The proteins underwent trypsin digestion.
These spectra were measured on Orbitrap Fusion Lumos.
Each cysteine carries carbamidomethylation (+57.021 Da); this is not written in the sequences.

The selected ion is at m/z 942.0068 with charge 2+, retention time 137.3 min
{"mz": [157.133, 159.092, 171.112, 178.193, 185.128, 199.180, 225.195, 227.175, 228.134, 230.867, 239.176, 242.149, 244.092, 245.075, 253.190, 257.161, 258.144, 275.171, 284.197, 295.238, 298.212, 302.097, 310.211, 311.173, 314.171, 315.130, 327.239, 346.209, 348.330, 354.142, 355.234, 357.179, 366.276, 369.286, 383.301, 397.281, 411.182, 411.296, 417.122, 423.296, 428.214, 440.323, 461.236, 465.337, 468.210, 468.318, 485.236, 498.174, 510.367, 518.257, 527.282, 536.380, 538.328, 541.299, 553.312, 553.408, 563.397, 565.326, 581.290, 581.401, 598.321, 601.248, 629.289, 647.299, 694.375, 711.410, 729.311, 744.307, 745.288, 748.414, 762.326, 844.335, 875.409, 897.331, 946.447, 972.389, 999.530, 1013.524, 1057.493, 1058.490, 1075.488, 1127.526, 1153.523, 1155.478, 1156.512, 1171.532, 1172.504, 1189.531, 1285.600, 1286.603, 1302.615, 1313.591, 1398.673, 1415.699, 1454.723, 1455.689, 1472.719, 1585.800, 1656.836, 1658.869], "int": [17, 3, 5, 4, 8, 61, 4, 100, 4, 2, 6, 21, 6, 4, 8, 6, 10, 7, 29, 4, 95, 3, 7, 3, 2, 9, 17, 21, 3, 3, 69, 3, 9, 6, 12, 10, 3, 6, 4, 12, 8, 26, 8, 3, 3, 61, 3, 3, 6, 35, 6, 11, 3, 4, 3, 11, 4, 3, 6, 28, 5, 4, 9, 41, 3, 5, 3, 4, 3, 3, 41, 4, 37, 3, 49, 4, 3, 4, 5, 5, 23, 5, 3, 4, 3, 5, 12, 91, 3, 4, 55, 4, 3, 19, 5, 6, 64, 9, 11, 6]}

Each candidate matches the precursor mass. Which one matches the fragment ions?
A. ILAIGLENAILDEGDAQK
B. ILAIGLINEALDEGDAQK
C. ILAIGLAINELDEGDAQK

Answer: B
Matched b and y ions stand at 17 for A, 20 for B and 17 for C.

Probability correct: 99%
Assignments: {"275.17": "y2", "346.21": "y3", "461.24": "y4", "518.26": "y5", "647.30": "y6", "762.33": "y7", "875.41": "y8", "946.45": "y9", "1075.49": "y10", "1189.53": "y11", "1302.62": "y12", "1415.70": "y13", "1472.72": "y14", "1585.80": "y15", "1656.84": "y16", "227.18": "b2", "298.21": "b3", "411.30": "b4", "468.32": "b5", "581.40": "b6", "257.16": "y2-H2O", "258.14": "y2-NH3", "629.29": "y6-H2O", "1172.50": "y11-NH3", "1398.67": "y13-NH3", "1454.72": "y14-H2O", "1455.69": "y14-NH3", "199.18": "a2", "383.30": "a4", "440.32": "a5", "553.41": "a6", "157.13": "internal-LA-CO", "171.11": "internal-IG", "185.13": "internal-LA", "228.13": "internal-IN", "242.15": "internal-AIG", "244.09": "internal-NE", "245.08": "internal-DE", "284.20": "internal-IGL", "302.10": "internal-DEG", "314.17": "internal-EAL", "315.13": "internal-NEA", "355.23": "internal-LAIG", "357.18": "internal-INE", "397.28": "internal-IGLI", "417.12": "internal-DEGD", "428.21": "internal-INEA"}